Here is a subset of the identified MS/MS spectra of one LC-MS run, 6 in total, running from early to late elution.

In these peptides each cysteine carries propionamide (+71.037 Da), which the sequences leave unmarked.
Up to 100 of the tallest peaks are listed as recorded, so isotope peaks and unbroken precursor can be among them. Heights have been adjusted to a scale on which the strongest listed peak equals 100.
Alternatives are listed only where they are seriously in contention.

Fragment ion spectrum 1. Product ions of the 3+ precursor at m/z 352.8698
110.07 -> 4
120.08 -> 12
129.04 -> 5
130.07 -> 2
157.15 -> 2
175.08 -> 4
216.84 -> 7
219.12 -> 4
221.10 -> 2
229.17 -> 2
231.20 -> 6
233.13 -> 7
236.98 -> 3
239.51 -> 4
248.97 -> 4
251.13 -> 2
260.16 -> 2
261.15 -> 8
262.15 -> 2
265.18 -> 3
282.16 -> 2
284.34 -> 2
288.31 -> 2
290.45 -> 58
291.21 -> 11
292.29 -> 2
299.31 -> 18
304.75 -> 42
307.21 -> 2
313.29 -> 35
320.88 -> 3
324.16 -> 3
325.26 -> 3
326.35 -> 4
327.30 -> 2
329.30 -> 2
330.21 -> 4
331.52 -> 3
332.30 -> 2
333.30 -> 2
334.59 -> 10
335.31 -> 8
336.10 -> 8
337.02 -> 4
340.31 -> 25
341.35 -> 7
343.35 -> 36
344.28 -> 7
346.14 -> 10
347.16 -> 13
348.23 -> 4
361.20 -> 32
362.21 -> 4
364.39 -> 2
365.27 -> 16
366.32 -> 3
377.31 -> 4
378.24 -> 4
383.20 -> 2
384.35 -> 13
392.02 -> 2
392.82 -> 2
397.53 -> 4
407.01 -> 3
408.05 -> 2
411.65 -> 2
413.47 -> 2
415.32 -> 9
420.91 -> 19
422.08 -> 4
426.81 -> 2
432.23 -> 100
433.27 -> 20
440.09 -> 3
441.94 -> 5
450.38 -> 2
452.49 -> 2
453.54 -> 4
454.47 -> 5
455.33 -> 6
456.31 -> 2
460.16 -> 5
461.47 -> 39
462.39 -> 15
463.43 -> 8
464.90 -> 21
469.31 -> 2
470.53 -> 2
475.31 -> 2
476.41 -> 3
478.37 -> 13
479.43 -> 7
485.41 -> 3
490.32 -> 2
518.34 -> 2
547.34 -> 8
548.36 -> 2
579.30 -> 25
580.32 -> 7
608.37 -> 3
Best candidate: KVHIFAGER
Estimated probability: 0.99
Also possible: none found
Modified residues: none
Bond coverage: 7 of 8
Residues whose order the peaks leave open: G7-E8
Assigned peaks: immonium H 110.07; immonium F 120.08; y1 175.08; y5++ 290.45; b5++ 313.29; y3 361.20; y3 isotope 362.21; b3 365.27; b3 isotope 366.32; y7++ 415.32; y4 432.23; y4 isotope 433.27; y8++ 464.90; b4 478.37; y5 579.30; y5 isotope 580.32

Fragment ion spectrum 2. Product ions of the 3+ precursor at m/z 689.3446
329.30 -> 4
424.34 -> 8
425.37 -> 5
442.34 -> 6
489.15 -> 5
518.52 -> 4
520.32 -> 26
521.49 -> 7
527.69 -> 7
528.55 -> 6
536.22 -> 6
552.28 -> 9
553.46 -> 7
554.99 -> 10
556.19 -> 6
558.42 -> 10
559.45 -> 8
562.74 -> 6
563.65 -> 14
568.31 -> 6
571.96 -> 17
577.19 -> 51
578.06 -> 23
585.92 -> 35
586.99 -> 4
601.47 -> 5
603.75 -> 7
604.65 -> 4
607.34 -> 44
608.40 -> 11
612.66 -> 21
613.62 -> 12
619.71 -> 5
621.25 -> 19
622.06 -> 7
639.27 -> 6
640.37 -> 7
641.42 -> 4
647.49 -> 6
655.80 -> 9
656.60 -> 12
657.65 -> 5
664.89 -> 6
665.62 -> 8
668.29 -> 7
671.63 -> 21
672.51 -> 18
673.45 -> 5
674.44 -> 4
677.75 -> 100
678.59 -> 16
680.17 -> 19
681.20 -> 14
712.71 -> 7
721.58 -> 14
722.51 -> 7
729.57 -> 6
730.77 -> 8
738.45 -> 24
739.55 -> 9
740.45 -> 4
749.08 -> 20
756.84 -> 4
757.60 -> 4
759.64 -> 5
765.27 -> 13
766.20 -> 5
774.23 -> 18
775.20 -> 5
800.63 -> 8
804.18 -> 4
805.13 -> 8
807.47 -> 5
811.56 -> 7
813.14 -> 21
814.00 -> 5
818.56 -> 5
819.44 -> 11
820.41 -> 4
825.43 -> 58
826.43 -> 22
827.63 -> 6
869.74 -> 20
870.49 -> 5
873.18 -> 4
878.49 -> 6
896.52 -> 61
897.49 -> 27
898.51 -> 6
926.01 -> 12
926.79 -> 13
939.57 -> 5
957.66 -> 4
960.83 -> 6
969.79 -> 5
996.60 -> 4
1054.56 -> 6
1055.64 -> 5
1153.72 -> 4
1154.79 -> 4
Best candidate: QSIIQSGDKNVASMSGSASAK
Estimated probability: 0.99
Also possible: none found
Modified residues: none
Bond coverage: 9 of 20
Residues whose order the peaks leave open: Q1-S2, S6-V11, G16-K21
Assigned peaks: b3 329.30; b4-H2O 424.34; b4 442.34; y6 520.32; y6 isotope 521.49; b5-H2O 552.28; b11++ 585.92; y7 607.34; y7 isotope 608.40; b12++ 621.25; b6-NH3 640.37; b13++ 664.89; b14-H2O++ 721.58; b14++ 730.77; y8 738.45; y8 isotope 739.55; y16++ 749.08; b15++ 774.23; y17++ 813.14; y9 825.43; y9 isotope 826.43; y18++ 869.74; y10 896.52; y10 isotope 897.49; y19++ 926.01; b9-H2O 939.57

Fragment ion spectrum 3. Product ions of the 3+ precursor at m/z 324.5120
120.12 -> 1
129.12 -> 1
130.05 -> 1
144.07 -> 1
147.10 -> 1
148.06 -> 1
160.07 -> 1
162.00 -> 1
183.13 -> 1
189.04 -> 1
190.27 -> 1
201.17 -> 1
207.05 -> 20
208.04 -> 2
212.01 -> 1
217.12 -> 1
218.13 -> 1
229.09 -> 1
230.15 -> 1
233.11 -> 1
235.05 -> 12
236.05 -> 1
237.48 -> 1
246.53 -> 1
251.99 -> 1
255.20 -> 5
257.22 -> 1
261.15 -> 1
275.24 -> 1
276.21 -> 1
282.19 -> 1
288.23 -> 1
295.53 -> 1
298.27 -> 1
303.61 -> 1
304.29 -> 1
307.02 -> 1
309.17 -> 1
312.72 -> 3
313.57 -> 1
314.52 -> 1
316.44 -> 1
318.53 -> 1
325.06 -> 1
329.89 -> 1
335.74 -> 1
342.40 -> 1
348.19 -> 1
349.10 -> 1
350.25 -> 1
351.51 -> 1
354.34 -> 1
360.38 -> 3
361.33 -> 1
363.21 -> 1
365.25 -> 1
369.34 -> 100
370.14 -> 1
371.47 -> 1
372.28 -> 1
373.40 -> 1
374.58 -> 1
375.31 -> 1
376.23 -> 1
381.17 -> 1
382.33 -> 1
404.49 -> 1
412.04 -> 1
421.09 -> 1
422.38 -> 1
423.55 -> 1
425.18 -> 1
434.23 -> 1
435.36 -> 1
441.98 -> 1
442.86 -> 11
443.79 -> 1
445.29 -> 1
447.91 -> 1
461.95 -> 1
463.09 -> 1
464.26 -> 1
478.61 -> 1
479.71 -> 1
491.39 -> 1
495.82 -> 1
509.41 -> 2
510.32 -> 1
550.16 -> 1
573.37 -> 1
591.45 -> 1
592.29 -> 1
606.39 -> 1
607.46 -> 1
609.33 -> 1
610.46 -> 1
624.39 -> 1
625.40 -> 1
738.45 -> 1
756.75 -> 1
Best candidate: SFIDSFKK
Estimated probability: 0.99
Also possible: none found
Modified residues: none
Bond coverage: 4 of 7
Residues whose order the peaks leave open: S5-K8
Assigned peaks: a2 207.05; b2 235.05; y4++ 255.20; y5++ 312.72; y6-H2O++ 360.38; y6++ 369.34; y7++ 442.86

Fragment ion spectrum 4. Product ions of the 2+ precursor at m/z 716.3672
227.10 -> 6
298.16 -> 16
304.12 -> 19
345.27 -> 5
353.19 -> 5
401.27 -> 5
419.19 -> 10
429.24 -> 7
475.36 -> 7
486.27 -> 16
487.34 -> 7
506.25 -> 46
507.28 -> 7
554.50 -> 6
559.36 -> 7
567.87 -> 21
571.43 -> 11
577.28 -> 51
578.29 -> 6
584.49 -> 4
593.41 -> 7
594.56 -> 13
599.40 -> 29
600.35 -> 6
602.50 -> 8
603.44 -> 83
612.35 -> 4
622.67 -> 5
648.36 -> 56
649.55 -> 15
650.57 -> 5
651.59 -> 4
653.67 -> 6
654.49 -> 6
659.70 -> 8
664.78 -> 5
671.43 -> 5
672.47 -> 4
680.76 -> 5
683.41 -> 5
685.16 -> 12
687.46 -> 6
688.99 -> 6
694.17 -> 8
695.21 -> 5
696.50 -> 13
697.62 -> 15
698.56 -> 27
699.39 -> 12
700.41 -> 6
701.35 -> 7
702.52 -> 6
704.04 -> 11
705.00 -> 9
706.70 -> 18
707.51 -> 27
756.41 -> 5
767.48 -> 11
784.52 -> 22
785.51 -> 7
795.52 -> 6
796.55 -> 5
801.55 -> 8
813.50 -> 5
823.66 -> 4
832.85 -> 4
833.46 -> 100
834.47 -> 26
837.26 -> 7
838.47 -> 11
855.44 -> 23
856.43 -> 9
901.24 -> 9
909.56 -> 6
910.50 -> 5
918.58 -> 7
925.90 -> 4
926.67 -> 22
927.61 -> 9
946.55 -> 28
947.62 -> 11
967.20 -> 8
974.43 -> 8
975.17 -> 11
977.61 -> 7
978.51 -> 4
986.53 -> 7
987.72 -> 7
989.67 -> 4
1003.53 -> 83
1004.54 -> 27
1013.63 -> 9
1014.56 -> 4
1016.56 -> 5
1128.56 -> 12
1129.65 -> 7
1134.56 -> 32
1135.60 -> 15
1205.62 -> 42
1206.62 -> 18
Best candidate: LIAMGINAAASDER
Estimated probability: 0.99
Also possible: none found
Modified residues: none
Bond coverage: 10 of 13
Residues whose order the peaks leave open: N7-A8, E13-R14
Assigned peaks: b3 298.16; y2 304.12; y3 419.19; b4 429.24; b5 486.27; b5 isotope 487.34; y4 506.25; y4 isotope 507.28; y11++ 567.87; a6 571.43; y5 577.28; y5 isotope 578.29; b6 599.40; b6 isotope 600.35; y12++ 603.44; y6 648.36; y6 isotope 649.55; b7-NH3 696.50; y7-H2O 701.35; precursor-H2O++ 707.51; b8-NH3 767.48; b8 784.52; b8 isotope 785.51; y8 833.46; y8 isotope 834.47; b9-NH3 838.47; b9 855.44; b9 isotope 856.43; b10-NH3 909.56; b10-NH3 isotope 910.50; b10 926.67; b10 isotope 927.61; y9 946.55; y9 isotope 947.62; y10-NH3 986.53; y10 1003.53; y10 isotope 1004.54; b11 1013.63; b11 isotope 1014.56; b12 1128.56; b12 isotope 1129.65; y11 1134.56; y11 isotope 1135.60; y12 1205.62; y12 isotope 1206.62

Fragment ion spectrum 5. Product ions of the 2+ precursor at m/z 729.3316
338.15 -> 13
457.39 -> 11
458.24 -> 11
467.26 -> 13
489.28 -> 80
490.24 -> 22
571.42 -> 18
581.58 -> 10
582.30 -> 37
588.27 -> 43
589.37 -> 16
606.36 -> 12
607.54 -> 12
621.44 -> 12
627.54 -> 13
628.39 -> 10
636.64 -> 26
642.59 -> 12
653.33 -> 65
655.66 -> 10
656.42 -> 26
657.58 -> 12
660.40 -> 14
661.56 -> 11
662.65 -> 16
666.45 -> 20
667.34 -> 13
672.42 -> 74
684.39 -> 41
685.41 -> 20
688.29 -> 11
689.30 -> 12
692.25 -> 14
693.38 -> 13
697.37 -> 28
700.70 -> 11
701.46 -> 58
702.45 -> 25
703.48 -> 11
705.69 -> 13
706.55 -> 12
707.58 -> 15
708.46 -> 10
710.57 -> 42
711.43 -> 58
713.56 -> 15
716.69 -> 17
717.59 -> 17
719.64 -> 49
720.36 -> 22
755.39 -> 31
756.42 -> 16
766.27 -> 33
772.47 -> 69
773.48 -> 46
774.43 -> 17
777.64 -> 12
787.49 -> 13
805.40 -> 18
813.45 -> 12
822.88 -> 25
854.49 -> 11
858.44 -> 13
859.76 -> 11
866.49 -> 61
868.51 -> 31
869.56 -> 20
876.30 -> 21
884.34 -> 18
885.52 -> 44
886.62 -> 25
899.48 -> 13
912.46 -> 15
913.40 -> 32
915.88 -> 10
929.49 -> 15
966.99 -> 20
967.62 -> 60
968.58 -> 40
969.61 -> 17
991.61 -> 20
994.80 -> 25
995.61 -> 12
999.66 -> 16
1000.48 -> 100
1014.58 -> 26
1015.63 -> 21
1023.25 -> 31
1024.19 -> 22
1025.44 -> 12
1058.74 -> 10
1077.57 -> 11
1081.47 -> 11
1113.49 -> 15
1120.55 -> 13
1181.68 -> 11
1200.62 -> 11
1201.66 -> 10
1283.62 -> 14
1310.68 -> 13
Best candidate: AGDTLSM[Oxidation]IADEYR
Estimated probability: 0.99
Also possible: none found
Modified residues: oxidation on M7
Bond coverage: 9 of 12
Residues whose order the peaks leave open: A1-T4
Assigned peaks: y2 338.15; y7++ 457.39; b5 458.24; y3 467.26; y4 582.30; y5 653.33; b7 692.25; precursor-H2O++ 720.36; y6 766.27; b8 805.40; b9-H2O 858.44; y7 913.40; y8 1000.48; y9 1113.49; b11 1120.55; b12 1283.62

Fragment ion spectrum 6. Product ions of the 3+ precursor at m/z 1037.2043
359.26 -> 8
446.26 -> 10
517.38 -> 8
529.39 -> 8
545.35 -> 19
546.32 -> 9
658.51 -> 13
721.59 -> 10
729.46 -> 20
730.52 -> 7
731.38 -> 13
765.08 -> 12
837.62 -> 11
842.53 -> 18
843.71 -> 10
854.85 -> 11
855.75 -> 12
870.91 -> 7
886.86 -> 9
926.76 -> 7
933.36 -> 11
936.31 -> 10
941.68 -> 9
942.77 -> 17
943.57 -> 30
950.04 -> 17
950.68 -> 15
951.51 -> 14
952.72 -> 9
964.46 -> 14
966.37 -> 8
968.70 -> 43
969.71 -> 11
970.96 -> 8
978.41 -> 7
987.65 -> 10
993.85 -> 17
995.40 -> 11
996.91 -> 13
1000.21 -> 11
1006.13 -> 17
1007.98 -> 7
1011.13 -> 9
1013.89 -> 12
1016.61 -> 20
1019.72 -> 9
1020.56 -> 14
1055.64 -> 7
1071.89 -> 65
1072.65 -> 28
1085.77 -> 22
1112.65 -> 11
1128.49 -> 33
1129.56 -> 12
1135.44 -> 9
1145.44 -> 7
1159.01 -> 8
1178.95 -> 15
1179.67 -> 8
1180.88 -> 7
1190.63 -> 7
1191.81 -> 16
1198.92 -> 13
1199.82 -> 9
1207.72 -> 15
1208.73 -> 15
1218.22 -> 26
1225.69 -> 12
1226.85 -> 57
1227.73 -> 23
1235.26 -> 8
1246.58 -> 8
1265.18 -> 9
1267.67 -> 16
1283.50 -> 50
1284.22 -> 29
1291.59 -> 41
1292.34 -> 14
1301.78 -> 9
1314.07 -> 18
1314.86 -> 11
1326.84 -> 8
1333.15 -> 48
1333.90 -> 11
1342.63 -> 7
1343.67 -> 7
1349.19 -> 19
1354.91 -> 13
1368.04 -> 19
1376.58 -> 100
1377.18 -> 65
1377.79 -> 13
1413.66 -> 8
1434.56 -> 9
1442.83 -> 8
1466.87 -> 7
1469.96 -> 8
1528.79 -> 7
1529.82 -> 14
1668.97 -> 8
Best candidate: AITENPQTISGIQDLSQDQEVIAIVSDPK
Estimated probability: 0.99
Also possible: none found
Modified residues: none
Bond coverage: 17 of 28
Residues whose order the peaks leave open: A1-N5, P6-Q7, Q13-L15, Q17-Q19, D27-K29
Assigned peaks: y3 359.26; y4 446.26; b5 529.39; y5 545.35; y5 isotope 546.32; y6 658.51; y13++ 721.59; y7 729.46; y7 isotope 730.52; y14++ 765.08; y8 842.53; y8 isotope 843.71; y9 941.68; b9 968.70; b9 isotope 969.71; b19++ 1020.56; b10 1055.64; y20++ 1071.89; b11 1112.65; y21++ 1128.49; y22++ 1178.95; b12-H2O 1207.72; b12-H2O isotope 1208.73; b12 1225.69; b23++ 1226.85; b24++ 1283.50; y24++ 1291.59; b25++ 1333.15; b26++ 1376.58; y14 1528.79; b16 1668.97

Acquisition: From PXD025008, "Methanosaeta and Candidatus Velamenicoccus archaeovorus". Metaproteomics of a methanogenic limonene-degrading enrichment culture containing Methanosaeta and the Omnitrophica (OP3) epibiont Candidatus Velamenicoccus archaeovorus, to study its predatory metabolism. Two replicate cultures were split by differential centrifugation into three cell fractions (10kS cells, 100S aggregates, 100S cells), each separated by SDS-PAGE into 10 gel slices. Sample details: run type: fraction series; organism: Methanosaeta and Candidatus Velamenicoccus archaeovorus (enrichment culture); material: cells; medium: methanogenic medium with limonene as carbon source; fraction: gel slice 10. Enzymatic digestion was performed using trypsin. Instrument: LTQ Orbitrap Velos; fragmentation: CID. Fragment tolerance: 0.5 m/z.